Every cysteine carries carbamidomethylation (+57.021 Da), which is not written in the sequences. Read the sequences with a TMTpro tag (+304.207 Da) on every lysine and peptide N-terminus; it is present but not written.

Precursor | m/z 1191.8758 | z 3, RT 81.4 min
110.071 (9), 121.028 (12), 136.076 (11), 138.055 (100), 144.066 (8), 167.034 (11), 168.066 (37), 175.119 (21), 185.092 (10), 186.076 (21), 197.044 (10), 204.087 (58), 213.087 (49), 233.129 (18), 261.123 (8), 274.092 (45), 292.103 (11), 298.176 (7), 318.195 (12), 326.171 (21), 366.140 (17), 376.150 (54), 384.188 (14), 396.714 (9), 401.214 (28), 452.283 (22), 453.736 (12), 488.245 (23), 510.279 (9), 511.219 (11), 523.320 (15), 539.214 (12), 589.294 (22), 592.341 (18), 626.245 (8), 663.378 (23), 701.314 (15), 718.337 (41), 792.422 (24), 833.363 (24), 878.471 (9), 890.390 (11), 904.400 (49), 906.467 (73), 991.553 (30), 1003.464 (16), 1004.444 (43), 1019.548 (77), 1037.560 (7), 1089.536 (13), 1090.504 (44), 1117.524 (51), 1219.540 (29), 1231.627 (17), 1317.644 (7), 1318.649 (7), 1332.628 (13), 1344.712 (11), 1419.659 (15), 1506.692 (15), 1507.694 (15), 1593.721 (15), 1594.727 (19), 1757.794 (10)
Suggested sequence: FAS[Phospho]AENIPDLPYDYSSSLESVADETSPER
Assignment confidence: 99%
PTMs: phosphorylation on S3
Error: +0.3 ppm
Protein: Biotin--protein ligase (HLCS, P50747)
Protein's organism: Homo sapiens
Order taken from the database: S3-E5, P8-Y14, P27-E28
Ion assignments: Y immonium = 136.076, y1+ = 175.119, internal-SP = 185.092, internal-PD = 213.087, internal-PY-CO = 233.129, internal-PY = 261.123, internal-IPD = 326.171, internal-PYD = 376.150, y3-NH3+ = 384.188, y3+ = 401.214, b1+ = 452.283, y4+ = 488.245, b2+ = 523.320, internal-PYDY = 539.214, y5+ = 589.294, b3-H3PO4+ = 592.341, internal-PYDYS = 626.245, b4-H3PO4+ = 663.378, y6-NH3+ = 701.314, y6+ = 718.337, b5-H3PO4+ = 792.422, y7+ = 833.363, b5+ = 890.390, y8+ = 904.400, b6-H3PO4+ = 906.467, y9+ = 1003.464, b6+ = 1004.444, b7-H3PO4+ = 1019.548, a7+ = 1089.536, y10+ = 1090.504, b7+ = 1117.524, y11+ = 1219.540, b9-H3PO4+ = 1231.627, y12+ = 1332.628, b10-H3PO4+ = 1344.712, y13+ = 1419.659, y14+ = 1506.692, y14+ iso1 = 1507.694, y15+ = 1593.721, y15+ iso1 = 1594.727

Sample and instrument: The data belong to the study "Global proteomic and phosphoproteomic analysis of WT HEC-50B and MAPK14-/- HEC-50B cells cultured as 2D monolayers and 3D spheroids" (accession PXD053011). Organism: Homo sapiens. Recorded for this sample: strain: HEC-50B; material: cells; time: 12 days culture; extract: phosphopeptides (Fe-NTA enrichment); mixed conditions: wild type and MAPK14 knockout, 2D monolayer and 3D spheroid; fraction: 2. Cleaved with trypsin. Fragmentation was carried out by HCD, with Orbitrap Exploris 480 as the instrument.